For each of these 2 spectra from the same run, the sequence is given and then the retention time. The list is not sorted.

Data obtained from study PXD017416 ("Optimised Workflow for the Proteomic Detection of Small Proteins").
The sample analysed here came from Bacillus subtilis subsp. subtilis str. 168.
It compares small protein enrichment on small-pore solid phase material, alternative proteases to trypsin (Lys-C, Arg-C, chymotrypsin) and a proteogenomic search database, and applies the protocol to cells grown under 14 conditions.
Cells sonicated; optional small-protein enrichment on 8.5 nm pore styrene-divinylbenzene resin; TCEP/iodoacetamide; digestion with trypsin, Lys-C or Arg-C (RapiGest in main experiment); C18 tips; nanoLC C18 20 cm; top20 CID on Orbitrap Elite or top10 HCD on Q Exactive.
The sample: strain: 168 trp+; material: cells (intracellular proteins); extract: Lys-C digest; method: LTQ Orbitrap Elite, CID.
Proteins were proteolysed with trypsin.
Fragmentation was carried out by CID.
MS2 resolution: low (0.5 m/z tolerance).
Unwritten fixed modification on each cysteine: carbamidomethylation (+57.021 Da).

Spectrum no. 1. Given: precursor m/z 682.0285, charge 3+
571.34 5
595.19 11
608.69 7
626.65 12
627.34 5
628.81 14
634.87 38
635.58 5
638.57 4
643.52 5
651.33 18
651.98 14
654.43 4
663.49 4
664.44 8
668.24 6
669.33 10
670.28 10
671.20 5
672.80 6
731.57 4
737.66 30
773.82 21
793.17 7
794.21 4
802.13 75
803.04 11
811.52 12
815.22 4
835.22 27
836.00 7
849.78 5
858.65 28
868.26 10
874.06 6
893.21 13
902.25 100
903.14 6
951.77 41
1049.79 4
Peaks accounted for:
595.19 → y11^2
651.33 → y12^2
737.66 → y14^2
802.13 → y15^2
858.65 → y16^2
902.25 → y17^2
951.77 → y18^2
634.87 → y18^3
571.34 → b6
635.58 → b13^2
654.43 → b7-H2O
Putative IDs:
1. AAVSLETALNSIVHFSEAGK, secure
Eluted at 58.9 min

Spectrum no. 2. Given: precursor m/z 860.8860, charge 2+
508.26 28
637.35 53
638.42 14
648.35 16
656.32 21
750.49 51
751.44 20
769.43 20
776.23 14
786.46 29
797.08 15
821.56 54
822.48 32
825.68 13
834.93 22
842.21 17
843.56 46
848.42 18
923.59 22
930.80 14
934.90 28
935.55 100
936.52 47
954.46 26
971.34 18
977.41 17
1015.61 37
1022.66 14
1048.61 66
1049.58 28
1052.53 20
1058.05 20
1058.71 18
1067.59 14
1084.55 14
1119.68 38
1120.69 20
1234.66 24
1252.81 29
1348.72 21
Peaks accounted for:
508.26 → y4
637.35 → y5
750.49 → y6
821.56 → y7
935.55 → y8
1048.61 → y9
1119.68 → y10
1234.66 → y11
1348.72 → y12
797.08 → y14^2
786.46 → b8
971.34 → b10
1084.55 → b11
656.32 → b7-NH3
769.43 → b8-NH3
954.46 → b10-NH3
1067.59 → b11-NH3
638.42 → y5 isotope
751.44 → y6 isotope
822.48 → y7 isotope
936.52 → y8 isotope
1049.58 → y9 isotope
1120.69 → y10 isotope
Putative IDs:
1. GADENDALNALEETMK, secure
Eluted at 47.0 min